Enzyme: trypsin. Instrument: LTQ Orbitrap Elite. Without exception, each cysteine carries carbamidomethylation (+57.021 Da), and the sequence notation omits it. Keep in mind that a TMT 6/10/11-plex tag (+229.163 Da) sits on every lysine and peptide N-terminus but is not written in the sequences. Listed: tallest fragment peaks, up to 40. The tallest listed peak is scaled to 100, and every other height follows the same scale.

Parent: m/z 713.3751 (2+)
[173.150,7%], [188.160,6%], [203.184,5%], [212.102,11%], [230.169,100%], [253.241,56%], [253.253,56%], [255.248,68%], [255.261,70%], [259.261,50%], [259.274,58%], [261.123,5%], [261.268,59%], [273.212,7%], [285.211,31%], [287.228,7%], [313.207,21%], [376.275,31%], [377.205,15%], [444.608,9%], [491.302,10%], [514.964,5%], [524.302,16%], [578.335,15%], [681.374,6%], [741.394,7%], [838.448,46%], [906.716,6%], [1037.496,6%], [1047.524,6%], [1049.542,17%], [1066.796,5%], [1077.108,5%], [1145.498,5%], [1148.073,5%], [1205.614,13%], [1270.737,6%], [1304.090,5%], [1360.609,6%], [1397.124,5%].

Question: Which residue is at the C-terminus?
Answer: Lysine (K).

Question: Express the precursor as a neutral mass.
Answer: 1424.736 Da, obtained as 2 × (m/z − 1.00728).

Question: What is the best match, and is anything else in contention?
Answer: M[Oxidation]PNPYSDK, 99%

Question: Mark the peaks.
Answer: 230.169 intact tag; 376.275 y1; 377.205 b1; 491.302 y2; 524.302 b3-CH4SO; 578.335 y3; 681.374 precursor-CH4SO++; 741.394 y4; 838.448 y5; 1049.542 y7

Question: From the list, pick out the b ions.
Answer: b1.

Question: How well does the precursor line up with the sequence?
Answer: The theoretical value, m/z 713.3760, yields a relative error of -1.3 ppm.

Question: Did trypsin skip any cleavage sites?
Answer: No, none.